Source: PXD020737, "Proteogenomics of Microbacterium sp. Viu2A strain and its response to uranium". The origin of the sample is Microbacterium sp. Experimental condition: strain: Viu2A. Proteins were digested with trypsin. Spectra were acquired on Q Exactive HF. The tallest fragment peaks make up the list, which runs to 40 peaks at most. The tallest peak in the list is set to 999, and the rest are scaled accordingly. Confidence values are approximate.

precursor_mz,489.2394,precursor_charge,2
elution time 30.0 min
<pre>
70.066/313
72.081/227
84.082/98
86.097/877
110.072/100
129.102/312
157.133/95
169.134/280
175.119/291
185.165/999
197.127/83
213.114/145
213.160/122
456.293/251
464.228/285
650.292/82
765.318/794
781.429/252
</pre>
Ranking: {"VIDADTGMR": "secure"}
Modified residues: none
Calculated monoisotopic mass: 976.4648 Da
Matched intensity: 66%
Bonds covered: 4 of 8
Fragment annotation: a2 (185.165), imm(L/I) (86.097), y7 (765.318), y1 (175.119), y4 (464.228), imm(V) (72.081), b2 (213.160), y6 (650.292)